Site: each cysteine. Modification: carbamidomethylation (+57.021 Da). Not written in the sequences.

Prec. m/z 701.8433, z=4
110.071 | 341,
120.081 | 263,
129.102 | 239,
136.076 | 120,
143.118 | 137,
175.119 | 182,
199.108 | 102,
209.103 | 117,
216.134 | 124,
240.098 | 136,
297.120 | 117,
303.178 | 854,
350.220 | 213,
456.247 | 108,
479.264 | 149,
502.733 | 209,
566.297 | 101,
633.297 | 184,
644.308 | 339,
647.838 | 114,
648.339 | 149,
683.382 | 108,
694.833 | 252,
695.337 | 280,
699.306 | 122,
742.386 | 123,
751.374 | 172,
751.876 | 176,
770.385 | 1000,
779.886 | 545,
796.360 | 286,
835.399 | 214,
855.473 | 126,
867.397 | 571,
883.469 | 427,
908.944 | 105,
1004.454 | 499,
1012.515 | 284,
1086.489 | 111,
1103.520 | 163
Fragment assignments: -
Call: unknown

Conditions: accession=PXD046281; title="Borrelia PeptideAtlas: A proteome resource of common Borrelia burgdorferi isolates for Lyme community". Material from Borreliella burgdorferi was analysed. The sample: run type: fraction series; strain: B31-5A4; extract: total proteome, high pH reversed-phase fractionation; fraction: fraction 7.